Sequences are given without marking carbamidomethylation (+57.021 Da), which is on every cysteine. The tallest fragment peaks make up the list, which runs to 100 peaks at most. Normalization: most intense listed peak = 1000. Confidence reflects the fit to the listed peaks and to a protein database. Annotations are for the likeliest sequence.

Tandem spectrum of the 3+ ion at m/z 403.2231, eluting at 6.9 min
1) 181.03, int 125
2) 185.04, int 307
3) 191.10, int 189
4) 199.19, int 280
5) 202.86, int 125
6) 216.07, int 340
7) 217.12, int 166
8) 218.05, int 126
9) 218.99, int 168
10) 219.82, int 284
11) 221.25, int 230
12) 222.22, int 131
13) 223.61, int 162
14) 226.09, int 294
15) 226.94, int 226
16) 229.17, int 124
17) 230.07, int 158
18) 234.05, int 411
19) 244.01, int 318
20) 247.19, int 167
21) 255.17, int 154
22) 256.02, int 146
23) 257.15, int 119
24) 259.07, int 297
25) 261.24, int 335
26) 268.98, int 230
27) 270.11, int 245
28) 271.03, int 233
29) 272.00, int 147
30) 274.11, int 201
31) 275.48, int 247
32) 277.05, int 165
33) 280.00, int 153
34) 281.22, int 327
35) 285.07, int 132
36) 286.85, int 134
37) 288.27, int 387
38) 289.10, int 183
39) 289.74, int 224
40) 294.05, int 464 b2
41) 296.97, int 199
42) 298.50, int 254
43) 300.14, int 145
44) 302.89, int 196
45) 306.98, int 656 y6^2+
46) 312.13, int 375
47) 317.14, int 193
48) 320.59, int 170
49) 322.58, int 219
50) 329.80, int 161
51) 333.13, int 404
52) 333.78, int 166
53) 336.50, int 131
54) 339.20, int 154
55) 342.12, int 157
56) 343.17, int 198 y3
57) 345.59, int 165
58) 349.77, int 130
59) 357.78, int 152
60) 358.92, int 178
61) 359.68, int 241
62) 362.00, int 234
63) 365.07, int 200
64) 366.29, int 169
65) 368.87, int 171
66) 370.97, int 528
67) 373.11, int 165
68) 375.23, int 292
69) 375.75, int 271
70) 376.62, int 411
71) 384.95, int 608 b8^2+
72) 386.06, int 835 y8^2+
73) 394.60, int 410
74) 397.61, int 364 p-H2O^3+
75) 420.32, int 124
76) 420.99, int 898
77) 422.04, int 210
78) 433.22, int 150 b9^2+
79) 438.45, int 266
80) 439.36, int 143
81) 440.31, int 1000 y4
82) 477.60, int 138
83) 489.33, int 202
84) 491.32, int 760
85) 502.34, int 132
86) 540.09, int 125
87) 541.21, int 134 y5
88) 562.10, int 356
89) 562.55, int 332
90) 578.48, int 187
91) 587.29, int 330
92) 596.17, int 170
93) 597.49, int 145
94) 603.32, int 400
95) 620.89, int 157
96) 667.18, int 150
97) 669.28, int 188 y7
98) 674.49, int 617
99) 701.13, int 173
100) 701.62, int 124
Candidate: RHSGTGATPPVK (99%)
PTMs: none
Chemical formula: C51H86N18O16
From protein: Paired amphipathic helix protein Sin3a (Sin3a, Q60520)
Position in protein: 429-440
Protein's organism: Mus musculus

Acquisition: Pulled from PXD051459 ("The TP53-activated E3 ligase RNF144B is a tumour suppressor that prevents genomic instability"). Sample organism: Mus musculus. The sample: material: oncogene-expressing (E1A, HRas G12V) mouse embryonic fibroblasts; genotype: Rnf144b knockdown (shRNA); medium: DMEM with 10% FBS. The protease here was trypsin. Run on Orbitrap Eclipse, fragmented with HCD. Fragment m/z values are accurate only to about 0.5.